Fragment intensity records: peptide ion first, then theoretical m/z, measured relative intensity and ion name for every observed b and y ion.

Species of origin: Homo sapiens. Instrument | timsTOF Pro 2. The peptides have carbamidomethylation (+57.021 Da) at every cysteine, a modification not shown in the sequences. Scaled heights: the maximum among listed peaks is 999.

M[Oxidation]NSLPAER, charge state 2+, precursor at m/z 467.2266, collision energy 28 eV
262.086 722 b(2)
349.118 548 b(3)
472.251 999 y(4)
585.336 684 y(5)
672.367 407 y(6)
786.410 467 y(7)

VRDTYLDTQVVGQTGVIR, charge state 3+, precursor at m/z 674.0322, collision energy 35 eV
288.203 154 y(2)
371.204 83 b(3)
374.703 180 b(6)^2
387.271 187 y(3)
415.248 157 y(8)^2
432.217 206 b(7)^2
444.293 143 y(4)
464.782 220 y(9)^2
482.740 216 b(8)^2
545.341 152 y(5)
546.770 179 b(9)^2
596.304 263 b(10)^2
635.315 216 b(5)
673.399 123 y(6)
674.349 194 b(12)^2
730.421 999 y(7)
748.399 114 b(6)
829.489 253 y(8)
863.426 180 b(7)
928.557 319 y(9)
964.473 119 b(8)
1056.616 207 y(10)
1092.532 58 b(9)
1191.600 88 b(10)
1290.669 92 b(11)
1347.690 28 b(12)

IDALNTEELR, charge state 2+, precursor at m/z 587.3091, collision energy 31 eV
229.118 300 b(2)
300.155 651 b(3)
413.239 245 b(4)
761.379 999 y(6)
874.463 293 y(7)
945.500 275 y(8)
1060.527 150 y(9)

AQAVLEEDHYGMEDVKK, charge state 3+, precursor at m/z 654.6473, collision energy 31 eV
370.208 315 b(4)
374.276 254 y(3)
553.769 99 y(9)^2
611.282 490 y(10)^2
675.803 801 y(11)^2
740.325 570 y(12)^2
796.867 574 y(13)^2
806.408 350 y(7)
846.401 790 y(14)^2
856.405 456 b(8)
881.919 999 y(15)^2
945.949 361 y(16)^2
969.471 361 y(8)
1106.530 517 y(9)
1473.631 338 b(13)
1687.727 232 b(15)

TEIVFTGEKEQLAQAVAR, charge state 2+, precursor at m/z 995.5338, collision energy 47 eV
443.250 917 b(4)
544.320 500 y(5)
615.357 410 y(6)
691.366 527 b(6)
728.441 657 y(7)
856.500 841 y(8)
985.543 814 y(9)
1113.637 513 y(10)
1299.702 890 y(12)
1375.710 780 b(12)
1400.749 568 y(13)
1547.818 999 y(14)

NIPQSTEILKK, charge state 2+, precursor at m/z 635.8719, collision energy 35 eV
630.419 833 y(5)
731.466 759 y(6)
818.498 296 y(7)
883.452 376 b(8)
946.557 623 y(8)
1043.609 999 y(9)
1156.694 500 y(10)

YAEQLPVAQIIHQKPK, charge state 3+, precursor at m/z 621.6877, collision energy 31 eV
364.150 566 b(3)
492.209 433 b(4)
605.293 472 b(5)
629.885 496 y(11)^2
637.378 610 y(5)
686.427 999 y(12)^2
750.456 606 y(13)^2
750.462 818 y(6)
814.978 976 y(14)^2
850.496 680 y(15)^2
1258.763 287 y(11)

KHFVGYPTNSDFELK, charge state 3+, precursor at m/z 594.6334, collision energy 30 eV
413.230 502 b(3)
477.232 585 y(8)^2
525.759 999 y(9)^2
569.319 497 b(5)
635.801 561 y(11)^2
651.335 502 y(5)
732.383 861 b(6)
738.367 396 y(6)
852.410 382 y(7)
930.483 737 b(8)
953.457 879 y(8)
1050.510 691 y(9)

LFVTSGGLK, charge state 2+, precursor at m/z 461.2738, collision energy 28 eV
461.272 494 y(5)
461.276 999 b(4)
661.388 411 y(7)
662.351 304 b(7)
775.435 344 b(8)
808.456 332 y(8)

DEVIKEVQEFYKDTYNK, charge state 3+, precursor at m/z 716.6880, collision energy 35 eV
245.077 801 b(2)
344.145 792 b(3)
384.698 693 y(6)^2
471.251 513 b(8)^2
640.294 531 y(5)
714.367 338 b(6)
768.389 999 y(6)
782.370 459 y(12)^2
812.399 810 b(13)^2
813.435 329 b(7)
846.417 472 y(13)^2
862.923 688 b(14)^2
931.452 369 y(7)
941.494 684 b(8)
944.454 742 b(15)^2
1070.536 50 b(9)
1078.520 450 y(8)
1335.622 239 y(10)